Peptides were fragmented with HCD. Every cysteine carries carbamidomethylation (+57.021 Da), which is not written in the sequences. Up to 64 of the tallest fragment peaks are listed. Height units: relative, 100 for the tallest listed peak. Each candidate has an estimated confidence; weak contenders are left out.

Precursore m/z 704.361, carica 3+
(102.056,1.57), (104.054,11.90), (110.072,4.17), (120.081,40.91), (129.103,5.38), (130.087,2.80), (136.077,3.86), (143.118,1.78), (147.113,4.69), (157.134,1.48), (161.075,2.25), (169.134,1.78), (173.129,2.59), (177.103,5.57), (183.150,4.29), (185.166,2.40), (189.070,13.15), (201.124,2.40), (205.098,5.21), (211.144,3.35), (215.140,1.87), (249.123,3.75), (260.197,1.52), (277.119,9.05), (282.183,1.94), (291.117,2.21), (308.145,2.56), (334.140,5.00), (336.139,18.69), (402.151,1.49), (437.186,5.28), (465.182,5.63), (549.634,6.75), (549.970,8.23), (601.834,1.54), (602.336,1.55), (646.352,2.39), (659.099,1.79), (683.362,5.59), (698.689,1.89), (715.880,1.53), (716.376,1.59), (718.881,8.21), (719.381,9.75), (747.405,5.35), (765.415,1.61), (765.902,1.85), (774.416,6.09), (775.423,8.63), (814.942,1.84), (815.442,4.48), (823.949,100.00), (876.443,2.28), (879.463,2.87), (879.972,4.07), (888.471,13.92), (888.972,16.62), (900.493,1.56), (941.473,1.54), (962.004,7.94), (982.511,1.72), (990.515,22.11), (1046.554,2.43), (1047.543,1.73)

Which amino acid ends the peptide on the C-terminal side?
Valine, V.

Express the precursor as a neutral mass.
2110.061 Da, the result of (m/z minus 1.00728) times 3.

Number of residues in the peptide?
19 residues.

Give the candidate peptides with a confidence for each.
{"MGFEPLAYRGLETGSREVV": 0.99}

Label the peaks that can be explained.
102.056 [immonium E] | 104.054 [immonium M] | 120.081 [immonium F] | 136.077 [immonium Y] | 161.075 [a2] | 177.103 [internal GF-CO] | 183.150 [internal PL-CO] | 189.070 [b2] | 205.098 [internal GF] | 211.144 [internal PL] | 249.123 [internal FE-CO] | 277.119 [internal FE] | 282.183 [internal PLA] | 308.145 [a3] | 334.140 [internal GFE] | 336.139 [b3] | 437.186 [a4] | 465.182 [b4] | 601.834 [y11++] | 602.336 [y11++ 13C] | 646.352 [y6] | 683.362 [y12++] | 698.689 [p-NH3+++] | 718.881 [y13++] | 719.381 [y13++ 13C] | 747.405 [y7] | 775.423 [y14++] | 814.942 [y15-H2O++] | 815.442 [y15-NH3++] | 823.949 [y15++] | 876.443 [y8] | 879.463 [y16-H2O++] | 879.972 [y16-H2O++ 13C] | 888.471 [y16++] | 888.972 [y16++ 13C] | 962.004 [y17++] | 990.515 [y18++] | 1046.554 [y10]

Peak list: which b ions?
b2, b3 and b4.

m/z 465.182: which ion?
Peak m/z 465.182 -> b4: the first 4 residues (MGFE), charge 1+.

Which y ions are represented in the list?
y6, y7, y8, y10, y11, y12, y13, y14, y15, y16, y17 and y18.

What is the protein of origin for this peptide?
4-hydroxyphenylpyruvate dioxygenase (HPD, P32754), residues 40 to 58.